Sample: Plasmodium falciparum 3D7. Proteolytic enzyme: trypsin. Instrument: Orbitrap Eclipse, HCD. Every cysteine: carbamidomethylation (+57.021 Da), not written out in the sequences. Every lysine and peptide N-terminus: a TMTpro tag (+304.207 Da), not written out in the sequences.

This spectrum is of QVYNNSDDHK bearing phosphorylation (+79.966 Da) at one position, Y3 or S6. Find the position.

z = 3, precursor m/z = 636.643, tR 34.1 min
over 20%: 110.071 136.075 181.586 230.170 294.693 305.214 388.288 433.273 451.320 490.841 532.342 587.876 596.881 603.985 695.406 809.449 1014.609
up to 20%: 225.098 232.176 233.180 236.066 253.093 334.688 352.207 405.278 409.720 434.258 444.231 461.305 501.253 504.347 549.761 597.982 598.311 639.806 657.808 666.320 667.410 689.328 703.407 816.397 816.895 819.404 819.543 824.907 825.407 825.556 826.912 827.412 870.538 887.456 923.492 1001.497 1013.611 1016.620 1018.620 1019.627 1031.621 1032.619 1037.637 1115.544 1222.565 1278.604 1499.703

The modified residue is S6: QVYNNS[+79.9663]DDHK. For b_3 at 695.406, b_4 at 809.449 and b_5 at 923.492, S6 gives a match and placement on Y3 gives none.

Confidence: confident, 99%
Explained peaks: 451.320 is y_1, 433.273 is b_1, 532.342 is b_2, 110.071 is Imm-H, 305.214 is tag ion, 294.693 is y_2^2+, 136.075 is Imm-Y, 695.406 is b_3, 603.985 is precursor-98^3+, 809.449 is b_4, 504.347 is a_2, 444.231 is y_5-98^2+, 352.207 is y_3^2+, 405.278 is a_1, 703.407 is y_3, 1222.565 is b_8-98, 501.253 is y_6-98^2+, 887.456 is y_5-98, 1278.604 is y_8-98, 923.492 is b_5, 1001.497 is y_6-98, 253.093 is DH internal, 639.806 is y_8-98^2+, 667.410 is a_3, 409.720 is y_4^2+, 1115.544 is y_7-98, 225.098 is DH-28 internal